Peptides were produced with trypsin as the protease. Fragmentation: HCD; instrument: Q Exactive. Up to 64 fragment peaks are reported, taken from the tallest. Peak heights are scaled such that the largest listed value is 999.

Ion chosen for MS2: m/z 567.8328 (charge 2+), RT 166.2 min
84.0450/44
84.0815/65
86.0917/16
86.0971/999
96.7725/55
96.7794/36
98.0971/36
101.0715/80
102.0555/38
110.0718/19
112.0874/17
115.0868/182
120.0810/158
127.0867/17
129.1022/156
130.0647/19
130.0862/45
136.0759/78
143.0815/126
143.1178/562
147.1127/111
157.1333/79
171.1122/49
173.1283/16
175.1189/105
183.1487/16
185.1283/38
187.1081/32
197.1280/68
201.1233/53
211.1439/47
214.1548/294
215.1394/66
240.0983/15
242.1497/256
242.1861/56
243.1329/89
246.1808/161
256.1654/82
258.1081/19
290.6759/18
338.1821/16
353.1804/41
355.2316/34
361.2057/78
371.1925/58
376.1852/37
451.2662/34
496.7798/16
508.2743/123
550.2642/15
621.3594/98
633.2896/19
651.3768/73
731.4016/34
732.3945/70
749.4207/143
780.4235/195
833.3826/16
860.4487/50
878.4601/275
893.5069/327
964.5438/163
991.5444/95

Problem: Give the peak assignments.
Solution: 84.05 is immonium E-H2O, 86.10 is immonium L/I, 102.06 is immonium E, 112.09 is immonium R-NH3, 136.08 is immonium Y, 143.12 is a1, 157.13 is internal-AI-CO, 171.11 is b1, 173.13 is internal-SI-CO, 175.12 is y1, 185.13 is internal-AI, 201.12 is internal-SI, 214.15 is a2, 215.14 is internal-IE-CO, 242.15 is b2, 243.13 is internal-IE, 338.18 is y2, 355.23 is b3, 451.27 is y3, 651.38 is y5, 780.42 is y6, 893.51 is y7, 964.54 is y8

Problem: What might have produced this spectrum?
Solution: [+57.0215]-IAIESILYR
Chance of being right: 0.85
Next best: something else - 0.15

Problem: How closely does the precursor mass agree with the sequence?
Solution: The error is +5.8 ppm relative to the theoretical m/z of 567.8295.

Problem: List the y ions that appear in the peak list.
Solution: y1, y2, y3, y5, y6, y7 and y8.

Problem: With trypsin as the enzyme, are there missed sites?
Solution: Missed cleavages: none.

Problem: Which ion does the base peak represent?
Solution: The peak at m/z 86.0971 is immonium L/I: the immonium ion of leucine or isoleucine.